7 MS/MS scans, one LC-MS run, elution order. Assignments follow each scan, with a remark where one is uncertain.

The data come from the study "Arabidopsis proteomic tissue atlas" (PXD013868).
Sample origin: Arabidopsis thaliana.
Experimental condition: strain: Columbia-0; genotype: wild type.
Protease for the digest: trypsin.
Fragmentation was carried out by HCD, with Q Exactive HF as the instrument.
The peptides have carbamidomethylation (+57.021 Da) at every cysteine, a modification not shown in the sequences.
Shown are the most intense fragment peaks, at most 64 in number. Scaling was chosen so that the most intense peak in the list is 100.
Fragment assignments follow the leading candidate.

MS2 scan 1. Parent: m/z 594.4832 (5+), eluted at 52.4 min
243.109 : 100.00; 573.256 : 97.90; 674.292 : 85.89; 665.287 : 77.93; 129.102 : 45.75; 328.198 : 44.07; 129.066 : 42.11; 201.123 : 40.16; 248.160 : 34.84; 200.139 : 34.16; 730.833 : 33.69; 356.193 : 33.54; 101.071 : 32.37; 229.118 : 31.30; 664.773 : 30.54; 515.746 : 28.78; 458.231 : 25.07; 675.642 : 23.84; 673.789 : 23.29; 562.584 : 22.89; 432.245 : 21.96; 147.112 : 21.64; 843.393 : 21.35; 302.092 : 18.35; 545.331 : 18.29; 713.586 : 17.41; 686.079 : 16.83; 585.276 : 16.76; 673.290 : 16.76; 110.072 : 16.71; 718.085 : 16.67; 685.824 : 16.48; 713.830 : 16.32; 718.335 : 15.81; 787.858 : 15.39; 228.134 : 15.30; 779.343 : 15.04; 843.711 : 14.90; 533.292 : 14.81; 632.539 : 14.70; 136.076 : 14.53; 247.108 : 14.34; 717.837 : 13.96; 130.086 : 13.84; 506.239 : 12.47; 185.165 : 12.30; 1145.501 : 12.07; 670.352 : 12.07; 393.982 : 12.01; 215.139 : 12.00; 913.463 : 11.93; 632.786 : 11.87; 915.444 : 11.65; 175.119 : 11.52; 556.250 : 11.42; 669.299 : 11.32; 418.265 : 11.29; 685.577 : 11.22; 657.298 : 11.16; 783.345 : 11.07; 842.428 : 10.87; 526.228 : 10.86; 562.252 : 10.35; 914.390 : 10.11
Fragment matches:
175.12	y1
506.24	y4
669.30	y5
783.35	y6
914.39	y7
526.23	y8++
675.64	y16+++
229.12	b2
201.12	a2
110.07	Imm-H
136.08	Imm-Y
Sequence: VEIVKDCVPPREEHVEHMNYMAER isolated at M+1
Assignment confidence: 90%
Alternatives: nothing close

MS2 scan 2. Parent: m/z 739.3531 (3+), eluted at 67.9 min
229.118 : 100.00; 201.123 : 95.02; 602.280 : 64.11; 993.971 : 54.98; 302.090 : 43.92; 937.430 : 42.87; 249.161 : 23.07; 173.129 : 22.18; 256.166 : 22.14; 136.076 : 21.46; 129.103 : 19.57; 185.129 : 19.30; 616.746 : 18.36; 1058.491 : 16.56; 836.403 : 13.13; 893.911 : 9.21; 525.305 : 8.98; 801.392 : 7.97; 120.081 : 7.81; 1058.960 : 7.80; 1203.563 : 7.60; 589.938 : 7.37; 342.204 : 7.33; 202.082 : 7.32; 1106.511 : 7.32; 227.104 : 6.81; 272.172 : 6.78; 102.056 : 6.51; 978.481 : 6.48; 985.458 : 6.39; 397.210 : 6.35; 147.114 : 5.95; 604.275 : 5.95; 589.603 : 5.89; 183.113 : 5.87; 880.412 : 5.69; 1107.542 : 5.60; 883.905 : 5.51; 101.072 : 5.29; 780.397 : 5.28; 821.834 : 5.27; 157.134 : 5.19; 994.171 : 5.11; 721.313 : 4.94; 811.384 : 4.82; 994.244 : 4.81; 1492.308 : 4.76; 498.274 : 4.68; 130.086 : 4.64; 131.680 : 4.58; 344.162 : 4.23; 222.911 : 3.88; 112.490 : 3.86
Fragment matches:
147.11	y1
397.21	y3
525.31	y4
836.40	y15++
893.91	y16++
937.43	y17++
993.97	y18++
1058.49	y19++
229.12	b2
342.20	b3
129.10	y1-H2O
130.09	y1-NH3
985.46	y18-NH3++
201.12	a2
102.06	Imm-E
136.08	Imm-Y
Sequence: VELSDAGEAEKLMDSDKYSK isolated at M+1
Assignment confidence: 90%
Alternatives: nothing close

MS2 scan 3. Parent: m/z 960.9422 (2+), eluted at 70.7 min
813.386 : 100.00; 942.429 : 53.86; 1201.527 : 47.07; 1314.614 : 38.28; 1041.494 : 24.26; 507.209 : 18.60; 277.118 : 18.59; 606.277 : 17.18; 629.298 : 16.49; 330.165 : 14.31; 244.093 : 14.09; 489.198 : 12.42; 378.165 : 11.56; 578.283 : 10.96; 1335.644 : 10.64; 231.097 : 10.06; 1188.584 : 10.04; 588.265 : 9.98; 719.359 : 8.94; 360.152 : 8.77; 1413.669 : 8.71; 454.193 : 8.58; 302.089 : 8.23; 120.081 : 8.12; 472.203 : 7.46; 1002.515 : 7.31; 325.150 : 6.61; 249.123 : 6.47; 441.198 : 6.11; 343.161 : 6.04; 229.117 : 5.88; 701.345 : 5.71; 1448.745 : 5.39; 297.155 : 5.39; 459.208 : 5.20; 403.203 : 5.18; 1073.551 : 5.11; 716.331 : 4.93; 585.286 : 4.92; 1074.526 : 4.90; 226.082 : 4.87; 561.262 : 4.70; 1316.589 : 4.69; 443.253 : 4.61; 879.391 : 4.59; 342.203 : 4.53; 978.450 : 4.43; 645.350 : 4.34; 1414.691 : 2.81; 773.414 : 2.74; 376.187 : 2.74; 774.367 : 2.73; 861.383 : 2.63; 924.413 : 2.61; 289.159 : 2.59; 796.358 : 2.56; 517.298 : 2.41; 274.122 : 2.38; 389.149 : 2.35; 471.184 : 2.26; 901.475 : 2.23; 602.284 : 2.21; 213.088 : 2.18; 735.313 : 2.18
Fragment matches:
289.16	y2
403.20	y3
629.30	y5
716.33	y6
813.39	y7
942.43	y8
1041.49	y9
1201.53	y10
1314.61	y11
1413.67	y12
277.12	b2
378.17	b3
507.21	b4
606.28	b5
719.36	b6
879.39	b7
978.45	b8
796.36	y7-NH3
924.41	y8-H2O
360.15	b3-H2O
489.20	b4-H2O
588.27	b5-H2O
701.35	b6-H2O
861.38	b7-H2O
249.12	a2
578.28	a5
213.09	int ET-H2O
226.08	int EN-H2O
229.12	int EV
231.10	int ET
244.09	int EN
274.12	int LC
330.17	int TEV
342.20	int EVL
389.15	int CVE
459.21	int ETEV
120.08	Imm-F
Sequence: FETEVLCVEPSPENNR isolated at M+1
Assignment confidence: 99%
Alternatives: nothing close

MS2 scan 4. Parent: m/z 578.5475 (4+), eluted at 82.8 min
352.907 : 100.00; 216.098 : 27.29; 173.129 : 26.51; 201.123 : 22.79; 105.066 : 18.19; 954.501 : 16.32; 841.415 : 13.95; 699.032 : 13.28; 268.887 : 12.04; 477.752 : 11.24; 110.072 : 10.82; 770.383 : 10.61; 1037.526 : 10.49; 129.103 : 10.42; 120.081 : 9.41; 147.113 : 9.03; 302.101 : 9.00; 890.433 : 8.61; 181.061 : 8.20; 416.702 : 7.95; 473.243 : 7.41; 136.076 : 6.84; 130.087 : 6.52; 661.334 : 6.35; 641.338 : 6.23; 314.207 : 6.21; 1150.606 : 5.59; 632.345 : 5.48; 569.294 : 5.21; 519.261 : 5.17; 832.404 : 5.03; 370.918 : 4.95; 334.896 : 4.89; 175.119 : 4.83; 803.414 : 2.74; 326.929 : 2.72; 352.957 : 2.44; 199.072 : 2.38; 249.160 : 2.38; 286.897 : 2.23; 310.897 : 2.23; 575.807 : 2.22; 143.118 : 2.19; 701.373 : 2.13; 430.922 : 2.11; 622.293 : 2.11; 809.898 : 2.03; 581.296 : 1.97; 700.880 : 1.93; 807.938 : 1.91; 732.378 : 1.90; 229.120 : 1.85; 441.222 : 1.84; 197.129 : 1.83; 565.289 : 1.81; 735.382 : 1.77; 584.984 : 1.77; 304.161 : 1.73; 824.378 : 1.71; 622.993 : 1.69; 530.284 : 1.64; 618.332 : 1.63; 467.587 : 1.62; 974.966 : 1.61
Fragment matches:
147.11	y1
618.33	y4
732.38	y5
803.41	y6
890.43	y7
1037.53	y8
519.26	y8++
1150.61	y9
575.81	y9++
632.35	y10++
700.88	y11++
467.59	y11+++
807.94	y13++
622.99	y15+++
661.33	y16+++
699.03	y17+++
216.10	b2
129.10	y1-H2O
130.09	y1-NH3
199.07	b2-NH3
110.07	Imm-H
120.08	Imm-F
Sequence: SQLDDHTIHLLFSANRWEK isolated at M+1
Assignment confidence: 99%
Alternatives: nothing close

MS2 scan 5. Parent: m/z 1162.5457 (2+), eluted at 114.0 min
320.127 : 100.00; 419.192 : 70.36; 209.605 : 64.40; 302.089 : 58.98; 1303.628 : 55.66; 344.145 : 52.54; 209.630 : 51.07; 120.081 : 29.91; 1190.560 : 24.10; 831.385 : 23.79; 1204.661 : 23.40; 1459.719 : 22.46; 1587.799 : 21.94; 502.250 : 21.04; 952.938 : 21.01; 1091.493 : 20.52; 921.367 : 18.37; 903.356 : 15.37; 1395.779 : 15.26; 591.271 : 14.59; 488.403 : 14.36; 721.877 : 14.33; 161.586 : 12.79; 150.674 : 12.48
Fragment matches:
502.25	y4
1091.49	y9
1190.56	y10
1303.63	y11
1459.72	y13
1587.80	y15
952.94	y18++
320.13	b3
419.19	b4
921.37	b10
903.36	b10-H2O
120.08	Imm-F
Sequence: DGFVMGEGAGVLVMESLEHAM[Oxidation]K isolated at M+1
Assignment confidence: 85%
Alternatives: nothing close

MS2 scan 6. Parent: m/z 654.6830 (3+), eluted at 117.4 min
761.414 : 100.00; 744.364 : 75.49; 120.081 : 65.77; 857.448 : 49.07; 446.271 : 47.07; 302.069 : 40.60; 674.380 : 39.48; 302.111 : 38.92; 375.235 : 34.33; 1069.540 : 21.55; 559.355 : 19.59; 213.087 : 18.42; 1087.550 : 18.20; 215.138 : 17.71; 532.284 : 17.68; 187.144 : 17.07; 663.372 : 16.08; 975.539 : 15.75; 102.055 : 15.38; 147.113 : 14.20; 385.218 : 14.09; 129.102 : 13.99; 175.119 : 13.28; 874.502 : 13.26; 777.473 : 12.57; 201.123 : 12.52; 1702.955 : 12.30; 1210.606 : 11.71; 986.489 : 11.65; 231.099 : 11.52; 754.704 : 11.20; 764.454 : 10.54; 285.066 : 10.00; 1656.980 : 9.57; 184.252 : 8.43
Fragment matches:
175.12	y1
375.24	y3
446.27	y4
559.36	y5
674.38	y6
761.41	y7
874.50	y8
975.54	y9
385.22	b3
532.28	b4
744.36	b6
857.45	b7
986.49	b8
1087.55	b9
1069.54	b9-H2O
187.14	int TL-CO
201.12	int LS
213.09	int PD
215.14	int TL
231.10	int ET
102.06	Imm-E
120.08	Imm-F
Sequence: RLDFPDLETLSDLASLR isolated at M+1
Assignment confidence: 99%
Alternatives: nothing close

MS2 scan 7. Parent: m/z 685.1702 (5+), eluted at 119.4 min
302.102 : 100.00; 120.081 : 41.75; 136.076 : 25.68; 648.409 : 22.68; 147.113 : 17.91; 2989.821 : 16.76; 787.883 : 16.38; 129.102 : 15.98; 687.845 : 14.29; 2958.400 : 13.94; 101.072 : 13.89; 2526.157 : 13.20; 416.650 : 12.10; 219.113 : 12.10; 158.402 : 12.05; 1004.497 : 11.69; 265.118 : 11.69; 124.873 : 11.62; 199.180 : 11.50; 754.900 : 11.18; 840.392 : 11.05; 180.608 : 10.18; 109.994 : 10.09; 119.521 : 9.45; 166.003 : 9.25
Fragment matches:
147.11	y1
648.41	y5
754.90	y12++
219.11	b2
1004.50	b8
687.85	b12++
129.10	y1-H2O
101.07	Imm-Q
120.08	Imm-F
136.08	Imm-Y
Sequence: AFEKDHIYLGEAAQIIIQNVNYEIPYLKK isolated at M+1
Assignment confidence: 50%
Alternatives: AFEKDHIYLGEAAQ[Deamidated]IIIQNVNYEIPYLKK (5%)
Either deamidation, or the instrument picked a heavier isotope.